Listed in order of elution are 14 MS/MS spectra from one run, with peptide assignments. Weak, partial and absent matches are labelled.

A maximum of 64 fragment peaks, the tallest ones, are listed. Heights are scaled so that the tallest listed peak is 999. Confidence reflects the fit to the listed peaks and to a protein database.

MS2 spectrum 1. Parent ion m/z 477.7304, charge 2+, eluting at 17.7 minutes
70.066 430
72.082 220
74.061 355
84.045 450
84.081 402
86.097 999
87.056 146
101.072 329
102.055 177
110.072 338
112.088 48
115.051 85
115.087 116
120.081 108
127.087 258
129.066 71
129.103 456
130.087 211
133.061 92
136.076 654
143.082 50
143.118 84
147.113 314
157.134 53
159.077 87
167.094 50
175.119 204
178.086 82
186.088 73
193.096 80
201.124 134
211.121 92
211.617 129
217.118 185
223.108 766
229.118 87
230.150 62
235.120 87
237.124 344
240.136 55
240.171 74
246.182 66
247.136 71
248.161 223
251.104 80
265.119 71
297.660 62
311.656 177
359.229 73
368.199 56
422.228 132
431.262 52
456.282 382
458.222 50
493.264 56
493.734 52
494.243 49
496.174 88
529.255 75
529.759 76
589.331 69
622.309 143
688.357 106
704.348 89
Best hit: SYDSAGQVK
Match confidence: fair, 75%
Could also be: none found
What each peak is: 72.082 [imm. V]; 84.045 [imm. Q-NH3]; 84.081 [imm. K-NH3]; 101.072 [imm. Q]; 129.103 [y1-H2O]; 130.087 [y1-NH3]; 136.076 [imm. Y]; 147.113 [y1]; 223.108 [a2]; 246.182 [y2]; 251.104 [b2]; 431.262 [y4]; 589.331 [y6]

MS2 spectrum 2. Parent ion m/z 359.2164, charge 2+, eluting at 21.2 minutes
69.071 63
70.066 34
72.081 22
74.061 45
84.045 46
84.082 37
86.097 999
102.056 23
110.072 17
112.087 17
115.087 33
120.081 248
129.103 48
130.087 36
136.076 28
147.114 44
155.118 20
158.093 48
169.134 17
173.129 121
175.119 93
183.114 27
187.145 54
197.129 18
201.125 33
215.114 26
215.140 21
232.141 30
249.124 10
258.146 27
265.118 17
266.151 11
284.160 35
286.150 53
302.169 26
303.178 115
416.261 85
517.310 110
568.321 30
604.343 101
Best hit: ISTLAGR
Match confidence: firm, 99%
Could also be: none found
Mods: none | Elemental formula: C30H56N10O10 | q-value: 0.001 | Cleavage: one end was not made by the enzyme | Residues the ladder does not order: none
What each peak is: 74.061 [imm. T]; 86.097 [imm. L/I]; 112.087 [imm. R-NH3]; 158.093 [y1-NH3]; 173.129 [a2]; 175.119 [y1]; 183.114 [b2-H2O]; 187.145 [internal TL-CO]; 197.129 [internal TL-H2O]; 201.125 [b2]; 215.114 [y2-NH3]; 215.140 [internal TL]; 232.141 [y2]; 284.160 [b3-H2O]; 286.150 [y3-NH3]; 302.169 [b3]; 303.178 [y3]; 416.261 [y4]; 517.310 [y5]; 604.343 [y6]

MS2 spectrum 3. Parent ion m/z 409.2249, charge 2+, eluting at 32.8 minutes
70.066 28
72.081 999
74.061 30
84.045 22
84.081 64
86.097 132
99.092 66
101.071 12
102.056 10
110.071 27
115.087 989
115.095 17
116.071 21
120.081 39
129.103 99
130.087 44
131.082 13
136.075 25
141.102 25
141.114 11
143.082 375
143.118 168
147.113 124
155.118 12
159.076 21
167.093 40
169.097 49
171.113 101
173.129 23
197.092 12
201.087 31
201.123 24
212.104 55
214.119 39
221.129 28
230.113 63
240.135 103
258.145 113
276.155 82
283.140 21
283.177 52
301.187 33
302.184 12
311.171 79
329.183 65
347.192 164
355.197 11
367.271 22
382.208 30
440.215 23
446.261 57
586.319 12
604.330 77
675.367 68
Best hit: (carb)-VAGTVAEK
Match confidence: good, 90%
Could also be: none found
Mods: carbamylation on the N-terminus | Elemental formula: C34H60N10O13 | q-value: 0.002 | Residues the ladder does not order: G3-T4
What each peak is: 72.081 [imm. V]; 74.061 [imm. T]; 84.045 [imm. E-H2O]; 84.081 [imm. K-NH3]; 102.056 [imm. E]; 115.087 [a1]; 129.103 [y1-H2O]; 130.087 [y1-NH3]; 131.082 [internal GT-CO]; 143.082 [b1]; 143.118 [internal VA-CO]; 147.113 [y1]; 159.076 [internal GT]; 171.113 [internal VA]; 173.129 [internal TV-CO]; 201.087 [internal AE]; 201.123 [internal TV]; 212.104 [internal AGT-H2O]; 214.119 [b2]; 230.113 [internal AGT]; 258.145 [y2-H2O]; 276.155 [y2]; 329.183 [y3-H2O]; 347.192 [y3]; 446.261 [y4]; 586.319 [y6-H2O]; 604.330 [y6]; 675.367 [y7]

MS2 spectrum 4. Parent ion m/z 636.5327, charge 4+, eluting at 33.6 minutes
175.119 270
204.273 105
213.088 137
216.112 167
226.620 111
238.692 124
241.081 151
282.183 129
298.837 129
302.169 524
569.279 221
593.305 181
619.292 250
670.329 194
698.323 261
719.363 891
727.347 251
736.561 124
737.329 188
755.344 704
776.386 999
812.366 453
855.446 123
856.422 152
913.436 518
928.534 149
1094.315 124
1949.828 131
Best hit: RPGGGSGEGWEEESTNH(cam)PYHFR
Match confidence: speculative, 10%
Could also be: RPGGGSGEGWEE(cam)ESTNHPYHFR (speculative, 10%); RPGGGSGEGWEEE(cam)STNHPYHFR (speculative, 10%); RPGGGSGEGWEEESTNHPYH(cam)FR (speculative, 5%)
The doubt is over which residue is modified.
What each peak is (first sequence): 175.119 [y1]; 569.279 [b7]; 670.329 [a8]; 698.323 [b8]; 719.363 [y5]; 727.347 [a9]; 737.329 [y11^2]; 755.344 [b9]; 913.436 [y6]

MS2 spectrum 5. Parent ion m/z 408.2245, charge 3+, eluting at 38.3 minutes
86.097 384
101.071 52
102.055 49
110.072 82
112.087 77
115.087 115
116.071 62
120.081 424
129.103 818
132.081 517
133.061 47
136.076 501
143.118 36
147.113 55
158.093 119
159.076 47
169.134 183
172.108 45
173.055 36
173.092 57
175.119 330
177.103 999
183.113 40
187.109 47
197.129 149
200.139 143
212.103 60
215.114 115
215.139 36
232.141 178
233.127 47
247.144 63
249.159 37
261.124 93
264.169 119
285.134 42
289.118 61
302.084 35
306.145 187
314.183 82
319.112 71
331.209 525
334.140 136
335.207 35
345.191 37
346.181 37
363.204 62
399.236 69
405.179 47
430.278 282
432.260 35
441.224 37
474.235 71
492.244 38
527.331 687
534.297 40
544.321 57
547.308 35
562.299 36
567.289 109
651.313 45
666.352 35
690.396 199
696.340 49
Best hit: (cam)-FEAKYPVVGR
Match confidence: tentative, 60%
Could also be: FE(cam)AKYPVVGR (speculative, 15%)
The doubt is over which residue is modified.
What each peak is (first sequence): 102.055 [imm. E]; 112.087 [imm. R-NH3]; 120.081 [imm. F]; 136.076 [imm. Y]; 158.093 [y1-NH3]; 169.134 [internal PV-CO]; 175.119 [y1]; 177.103 [a1]; 197.129 [internal PV]; 200.139 [internal AK]; 215.114 [y2-NH3]; 232.141 [y2]; 233.127 [internal YP-CO]; 261.124 [internal YP]; 264.169 [y5^2]; 306.145 [a2]; 314.183 [y3-NH3]; 331.209 [y3]; 334.140 [b2]; 363.204 [internal AKY]; 405.179 [b3]; 430.278 [y4]; 492.244 [internal EAKY]; 527.331 [y5]; 690.396 [y6]; 696.340 [b5]

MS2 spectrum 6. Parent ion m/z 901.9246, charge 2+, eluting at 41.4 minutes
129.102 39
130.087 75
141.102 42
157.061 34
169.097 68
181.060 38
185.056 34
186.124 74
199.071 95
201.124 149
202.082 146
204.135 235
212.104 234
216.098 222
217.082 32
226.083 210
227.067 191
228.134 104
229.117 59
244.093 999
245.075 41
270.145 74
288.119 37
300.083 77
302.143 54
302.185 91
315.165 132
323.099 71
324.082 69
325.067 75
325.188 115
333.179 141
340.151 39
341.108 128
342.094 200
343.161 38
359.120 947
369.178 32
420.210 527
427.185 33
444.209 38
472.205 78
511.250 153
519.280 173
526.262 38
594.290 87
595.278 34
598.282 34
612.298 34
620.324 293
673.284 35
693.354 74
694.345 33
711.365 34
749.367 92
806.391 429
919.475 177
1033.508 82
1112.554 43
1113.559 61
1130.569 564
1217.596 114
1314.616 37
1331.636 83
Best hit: NEDINSPNLGETVSE(cam)K
Match confidence: tentative, 45%
Could also be: NEDINSPNLGETVSEK(cam) (speculative, 30%)
The doubt is over which residue is modified.
What each peak is (first sequence): 129.102 [y1-H2O]; 130.087 [y1-NH3]; 201.124 [internal TV]; 202.082 [internal NS]; 212.104 [internal PN]; 216.098 [a2]; 217.082 [internal ED-CO]; 226.083 [b2-H2O]; 227.067 [b2-NH3]; 228.134 [internal IN]; 229.117 [internal DI]; 244.093 [b2]; 245.075 [internal ED]; 288.119 [internal GET]; 315.165 [y2-H2O]; 325.188 [internal PNL]; 333.179 [y2]; 341.108 [b3-H2O]; 342.094 [b3-NH3]; 343.161 [internal DIN]; 359.120 [b3]; 420.210 [y3]; 444.209 [a4]; 472.205 [b4]; 511.250 [internal PNLGE]; 519.280 [y4]; 612.298 [internal PNLGET]; 620.324 [y5]; 673.284 [b6]; 749.367 [y6]; 806.391 [y7]; 919.475 [y8]; 1033.508 [y9]; 1112.554 [y10-H2O]; 1113.559 [y10-NH3]; 1130.569 [y10]; 1217.596 [y11]; 1314.616 [y12-NH3]; 1331.636 [y12]

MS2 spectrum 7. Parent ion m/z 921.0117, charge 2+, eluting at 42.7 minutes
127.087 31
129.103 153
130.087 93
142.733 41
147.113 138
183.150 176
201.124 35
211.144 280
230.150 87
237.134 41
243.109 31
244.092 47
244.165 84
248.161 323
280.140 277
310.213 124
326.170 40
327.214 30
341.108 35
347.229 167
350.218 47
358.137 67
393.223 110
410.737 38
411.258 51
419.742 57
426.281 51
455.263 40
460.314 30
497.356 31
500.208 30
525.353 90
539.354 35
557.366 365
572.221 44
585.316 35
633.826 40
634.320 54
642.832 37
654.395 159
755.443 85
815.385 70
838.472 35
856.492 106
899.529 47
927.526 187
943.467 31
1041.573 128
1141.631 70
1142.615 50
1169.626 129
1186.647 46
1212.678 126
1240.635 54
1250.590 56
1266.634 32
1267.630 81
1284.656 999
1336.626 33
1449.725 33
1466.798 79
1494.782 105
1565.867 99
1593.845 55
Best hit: (cam)-RLVVETTANQDPLVTK
Match confidence: tentative, 45%
Could also be: none found
What each peak is: 129.103 [y1-H2O]; 130.087 [y1-NH3]; 147.113 [y1]; 183.150 [internal PL-CO]; 201.124 [internal VT]; 211.144 [internal PL]; 230.150 [y2-H2O]; 243.109 [internal NQ]; 244.092 [internal QD]; 248.161 [y2]; 310.213 [internal PLV]; 326.170 [internal DPL]; 327.214 [b2]; 347.229 [y3]; 358.137 [internal NQD]; 411.258 [internal PLVT]; 426.281 [b3]; 455.263 [b8-H2O^2]; 460.314 [y4]; 497.356 [a4]; 525.353 [b4]; 539.354 [y5-H2O]; 557.366 [y5]; 585.316 [b10^2]; 633.826 [b11-H2O^2]; 634.320 [b11-NH3^2]; 642.832 [b11^2]; 654.395 [b5]; 755.443 [b6]; 838.472 [b7-H2O]; 856.492 [b7]; 899.529 [a8]; 927.526 [b8]; 1041.573 [b9]; 1141.631 [a10]; 1169.626 [b10]; 1266.634 [b11-H2O]; 1267.630 [b11-NH3]; 1284.656 [b11]; 1466.798 [a13]; 1494.782 [b13]

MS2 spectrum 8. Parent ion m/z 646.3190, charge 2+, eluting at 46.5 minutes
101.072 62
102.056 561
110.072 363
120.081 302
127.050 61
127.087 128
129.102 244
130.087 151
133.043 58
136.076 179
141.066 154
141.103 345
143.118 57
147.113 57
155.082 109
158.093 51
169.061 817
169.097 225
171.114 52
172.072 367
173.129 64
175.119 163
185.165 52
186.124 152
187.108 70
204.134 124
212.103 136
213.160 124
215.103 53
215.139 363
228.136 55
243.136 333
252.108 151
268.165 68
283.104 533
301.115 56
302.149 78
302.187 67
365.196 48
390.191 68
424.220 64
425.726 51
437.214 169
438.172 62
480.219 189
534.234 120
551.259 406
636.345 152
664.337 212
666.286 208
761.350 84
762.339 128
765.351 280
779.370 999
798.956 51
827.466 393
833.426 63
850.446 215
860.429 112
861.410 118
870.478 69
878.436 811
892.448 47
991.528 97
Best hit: (carb)-QELMARQGMGK
Match confidence: good, 85%
Could also be: none found
Mods: carbamylation on the N-terminus | Elemental formula: C51H90N18O17S2 | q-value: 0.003 | Residues the ladder does not order: M4-M9
What each peak is: 101.072 [imm. Q]; 102.056 [imm. E]; 129.102 [y1-H2O]; 130.087 [y1-NH3]; 147.113 [y1]; 172.072 [b1]; 186.124 [y2-H2O]; 187.108 [y2-NH3]; 204.134 [y2]; 283.104 [b2-H2O]; 301.115 [b2]; 861.410 [y8-NH3]; 878.436 [y8]; 991.528 [y9]

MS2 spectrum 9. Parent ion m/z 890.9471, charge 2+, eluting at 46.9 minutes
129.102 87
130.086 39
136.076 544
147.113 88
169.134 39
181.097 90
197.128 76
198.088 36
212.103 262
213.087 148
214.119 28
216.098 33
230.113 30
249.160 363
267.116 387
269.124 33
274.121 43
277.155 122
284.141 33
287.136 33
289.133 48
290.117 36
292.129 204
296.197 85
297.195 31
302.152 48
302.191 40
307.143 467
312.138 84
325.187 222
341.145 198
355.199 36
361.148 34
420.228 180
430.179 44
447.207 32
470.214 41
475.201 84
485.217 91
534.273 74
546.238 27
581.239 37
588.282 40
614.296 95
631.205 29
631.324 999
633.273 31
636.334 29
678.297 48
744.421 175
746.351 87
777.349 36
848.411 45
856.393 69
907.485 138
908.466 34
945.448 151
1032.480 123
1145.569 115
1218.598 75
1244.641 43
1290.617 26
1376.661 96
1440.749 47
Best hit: PDQPVVISPAVSDEEAK
Match confidence: good, 90%
Could also be: none found
Mods: none | Elemental formula: C77H125N19O29 | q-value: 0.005 | Residues the ladder does not order: P1-D2, P4-V5, S12-A16
What each peak is: 129.102 [y1-H2O]; 130.086 [y1-NH3]; 147.113 [y1]; 213.087 [b2]; 341.145 [b3]; 636.334 [b6]; 678.297 [y6]; 777.349 [y7]; 848.411 [y8]; 945.448 [y9]; 1032.480 [y10]; 1145.569 [y11]; 1244.641 [y12]; 1440.749 [y14]

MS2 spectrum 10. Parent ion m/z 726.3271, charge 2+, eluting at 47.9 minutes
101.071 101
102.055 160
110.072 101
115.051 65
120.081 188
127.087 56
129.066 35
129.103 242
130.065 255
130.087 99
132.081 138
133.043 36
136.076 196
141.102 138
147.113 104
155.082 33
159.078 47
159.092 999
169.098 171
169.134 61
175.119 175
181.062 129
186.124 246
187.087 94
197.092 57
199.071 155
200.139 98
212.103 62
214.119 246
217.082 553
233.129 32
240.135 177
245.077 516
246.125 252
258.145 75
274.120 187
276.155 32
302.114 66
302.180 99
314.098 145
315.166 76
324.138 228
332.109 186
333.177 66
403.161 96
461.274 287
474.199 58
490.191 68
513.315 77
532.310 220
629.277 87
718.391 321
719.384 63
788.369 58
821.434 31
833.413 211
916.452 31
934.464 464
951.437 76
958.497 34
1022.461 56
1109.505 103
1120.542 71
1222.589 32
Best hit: DESWTDWAKE(cam)K
Match confidence: fair, 65%
Could also be: DESWTDWAK(cam)EK (speculative, 10%)
The doubt is over which residue is modified.
What each peak is (first sequence): 102.055 [imm. E]; 129.103 [y1-H2O]; 130.087 [y1-NH3]; 147.113 [y1]; 159.092 [imm. W]; 200.139 [internal AK]; 217.082 [a2]; 245.077 [b2]; 246.125 [internal SW-CO]; 274.120 [internal SW]; 302.114 [internal DW]; 314.098 [b3-H2O]; 315.166 [y2-H2O]; 332.109 [b3]; 333.177 [y2]; 403.161 [internal ESW]; 461.274 [y3]; 474.199 [internal TDWA]; 490.191 [internal SWTD]; 532.310 [y4]; 718.391 [y5]; 833.413 [y6]; 916.452 [y7-H2O]; 934.464 [y7]; 1120.542 [y8]

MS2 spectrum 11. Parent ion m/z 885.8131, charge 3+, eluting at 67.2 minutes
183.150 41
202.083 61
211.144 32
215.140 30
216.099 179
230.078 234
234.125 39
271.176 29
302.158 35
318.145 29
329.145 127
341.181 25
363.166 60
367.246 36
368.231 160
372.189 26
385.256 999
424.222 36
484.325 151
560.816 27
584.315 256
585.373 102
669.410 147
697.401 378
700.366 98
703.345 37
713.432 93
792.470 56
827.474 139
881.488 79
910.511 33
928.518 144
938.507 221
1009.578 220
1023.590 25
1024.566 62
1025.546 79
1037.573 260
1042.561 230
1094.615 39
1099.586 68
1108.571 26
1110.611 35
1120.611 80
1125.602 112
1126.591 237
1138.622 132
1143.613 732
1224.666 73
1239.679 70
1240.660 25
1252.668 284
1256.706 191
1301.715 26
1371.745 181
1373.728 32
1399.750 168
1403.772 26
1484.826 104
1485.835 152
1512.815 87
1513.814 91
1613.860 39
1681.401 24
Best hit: (cam)-GDVVRIPSGVTNFITNTNQTVPLR
Match confidence: fair, 65%
Could also be: GD(cam)VVRIPSGVTNFITNTNQTVPLR (speculative, 5%)
The doubt is over which residue is modified.
What each peak is (first sequence): 183.150 [internal IP-CO]; 202.083 [a2]; 211.144 [internal IP]; 215.140 [internal IT]; 216.099 [internal TN]; 230.078 [b2]; 271.176 [y2-NH3]; 329.145 [b3]; 341.181 [internal PSGV]; 363.166 [internal TNF]; 367.246 [y3-H2O]; 368.231 [y3-NH3]; 372.189 [internal GVTN]; 385.256 [y3]; 484.325 [y4]; 560.816 [b11-H2O^2]; 584.315 [b5]; 585.373 [y5]; 669.410 [a6]; 697.401 [b6]; 700.366 [b13^2]; 713.432 [y6]; 827.474 [y7]; 881.488 [b8]; 910.511 [y8-H2O]; 928.518 [y8]; 938.507 [b9]; 1009.578 [a10]; 1024.566 [y9-H2O]; 1025.546 [y9-NH3]; 1037.573 [b10]; 1042.561 [y9]; 1120.611 [b11-H2O]; 1125.602 [y10-H2O]; 1126.591 [y10-NH3]; 1138.622 [b11]; 1143.613 [y10]; 1224.666 [a12]; 1239.679 [y11-NH3]; 1252.668 [b12]; 1256.706 [y11]; 1371.745 [a13]; 1399.750 [b13]; 1403.772 [y12]; 1484.826 [a14]; 1485.835 [a14 iso1]; 1512.815 [b14]; 1513.814 [b14 iso1]; 1613.860 [b15]

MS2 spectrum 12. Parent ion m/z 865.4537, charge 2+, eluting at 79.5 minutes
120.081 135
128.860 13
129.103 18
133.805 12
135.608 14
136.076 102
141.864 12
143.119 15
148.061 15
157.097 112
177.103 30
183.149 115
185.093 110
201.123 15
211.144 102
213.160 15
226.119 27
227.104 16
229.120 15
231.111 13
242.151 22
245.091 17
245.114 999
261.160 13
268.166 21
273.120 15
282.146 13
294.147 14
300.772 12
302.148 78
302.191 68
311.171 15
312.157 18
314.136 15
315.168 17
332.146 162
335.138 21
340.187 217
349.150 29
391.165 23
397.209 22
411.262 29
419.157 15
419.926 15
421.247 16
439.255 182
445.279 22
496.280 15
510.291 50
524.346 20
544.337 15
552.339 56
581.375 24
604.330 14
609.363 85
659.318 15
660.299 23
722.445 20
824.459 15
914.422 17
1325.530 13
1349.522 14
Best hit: GLPLEVITNGYQISPE
Match confidence: good, 90%
Could also be: none found
Mods: none | Elemental formula: C78H124N18O26 | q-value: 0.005 | Cleavage: one end was not made by the enzyme | Residues the ladder does not order: G1-P3, L4-E5, T8-I13
What each peak is: 136.076 [imm. Y]; 143.119 [a2]; 148.061 [y1]; 157.097 [internal SP-CO]; 183.149 [internal LP-CO]; 185.093 [internal SP]; 201.123 [internal IS]; 211.144 [internal LP]; 213.160 [internal VI]; 227.104 [y2-H2O]; 229.120 [internal EV]; 242.151 [internal QI]; 245.114 [y2]; 268.166 [b3]; 273.120 [internal TNG]; 314.136 [y3-H2O]; 332.146 [y3]; 335.138 [internal NGY]; 340.187 [internal PLE]; 349.150 [internal GYQ]; 439.255 [internal PLEV]; 510.291 [b5]; 552.339 [internal PLEVI]; 609.363 [b6]; 722.445 [b7]

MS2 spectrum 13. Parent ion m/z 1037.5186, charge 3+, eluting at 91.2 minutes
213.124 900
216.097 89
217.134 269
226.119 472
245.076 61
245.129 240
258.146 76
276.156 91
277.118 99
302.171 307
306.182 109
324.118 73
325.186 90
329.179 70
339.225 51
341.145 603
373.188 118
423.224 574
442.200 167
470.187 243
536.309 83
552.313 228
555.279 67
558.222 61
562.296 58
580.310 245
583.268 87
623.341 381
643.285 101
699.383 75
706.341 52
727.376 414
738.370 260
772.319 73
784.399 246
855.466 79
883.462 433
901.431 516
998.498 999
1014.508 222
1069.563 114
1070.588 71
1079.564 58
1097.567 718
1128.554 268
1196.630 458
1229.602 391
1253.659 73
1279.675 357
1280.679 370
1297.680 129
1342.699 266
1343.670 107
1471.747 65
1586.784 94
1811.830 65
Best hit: LLESHFGVDVVTPQDELTNLYDSIFEK at M+2
Match confidence: good, 95%
Could also be: LLESHFGVDVVTPQ(deam)DELTNLYDSIFEK at M+1 (speculative, 5%)
Either deamidation, or the instrument picked a heavier isotope.
Mods: none | Elemental formula: C141H214N32O47 | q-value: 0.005 | Residues the ladder does not order: L1-H5, P13-Q14, E26-K27
What each peak is (first sequence): 216.097 [internal TN]; 226.119 [internal PQ]; 245.076 [internal DE]; 258.146 [y2-H2O]; 276.156 [y2]; 277.118 [internal FE]; 341.145 [internal PQD]; 423.224 [y3]; 470.187 [internal PQDE]; 536.309 [y4]; 552.313 [a5]; 562.296 [b5-H2O]; 580.310 [b5]; 623.341 [y5]; 699.383 [a6]; 727.376 [b6]; 738.370 [y6]; 784.399 [b7]; 883.462 [b8]; 901.431 [y7]; 998.498 [b9]; 1014.508 [y8]; 1069.563 [a10]; 1079.564 [b10-H2O]; 1097.567 [b10]; 1128.554 [y9]; 1196.630 [b11]; 1229.602 [y10]; 1279.675 [b12-H2O]; 1280.679 [b12-H2O iso1]; 1297.680 [b12]; 1342.699 [y11]; 1343.670 [b24^2]; 1471.747 [y12]; 1586.784 [y13]

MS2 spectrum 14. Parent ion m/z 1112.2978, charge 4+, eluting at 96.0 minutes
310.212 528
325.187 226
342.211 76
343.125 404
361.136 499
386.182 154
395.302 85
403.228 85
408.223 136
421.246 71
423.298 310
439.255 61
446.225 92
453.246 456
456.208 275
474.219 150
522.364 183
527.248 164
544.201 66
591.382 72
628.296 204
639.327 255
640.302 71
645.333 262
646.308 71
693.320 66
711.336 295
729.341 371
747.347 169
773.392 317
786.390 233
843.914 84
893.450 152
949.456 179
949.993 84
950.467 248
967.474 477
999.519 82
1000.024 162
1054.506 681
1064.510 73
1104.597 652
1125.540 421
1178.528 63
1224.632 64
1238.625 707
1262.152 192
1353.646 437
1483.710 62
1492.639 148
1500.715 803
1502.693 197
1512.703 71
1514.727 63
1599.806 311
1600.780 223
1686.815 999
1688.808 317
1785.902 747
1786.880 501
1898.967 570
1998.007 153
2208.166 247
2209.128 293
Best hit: SGDTIATTPGVAQWFYNDGQEPLVIVSVFDLASH(cam)QNQLDR
Match confidence: tentative, 40%
Could also be: none found
What each peak is: 310.212 [internal PLV]; 325.187 [internal PGVA]; 343.125 [b4-H2O]; 361.136 [b4]; 386.182 [internal AQW]; 403.228 [y3]; 423.298 [internal PLVI]; 439.255 [internal EPLV]; 446.225 [a5]; 453.246 [internal PGVAQ]; 456.208 [b5-H2O]; 474.219 [b5]; 522.364 [internal PLVIV]; 527.248 [b6-H2O]; 628.296 [b7-H2O]; 639.327 [internal PGVAQW]; 645.333 [y5]; 646.308 [b7]; 729.341 [b8-H2O]; 747.347 [b8]; 773.392 [y6]; 843.914 [y14^2]; 893.450 [y15^2]; 949.456 [y7-H2O]; 949.993 [y16^2]; 967.474 [y7]; 999.519 [y17^2]; 1000.024 [y17^2 iso1]; 1054.506 [y8]; 1104.597 [y19^2]; 1125.540 [y9]; 1224.632 [y21-NH3^2]; 1238.625 [y10]; 1353.646 [y11]; 1483.710 [y12-NH3]; 1500.715 [y12]; 1514.727 [b15-H2O]; 1599.806 [y13]; 1686.815 [y14]; 1785.902 [y15]; 1898.967 [y16]; 1998.007 [y17]; 2208.166 [y19]

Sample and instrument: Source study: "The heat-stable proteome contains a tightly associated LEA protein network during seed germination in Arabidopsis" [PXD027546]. Species sampled: Arabidopsis thaliana. Conditions of this sample: strain: Col-0; genotype: wild type; extract: heat-stable protein fraction. Protease: trypsin. Recorded with HCD fragmentation (instrument: Q Exactive HF).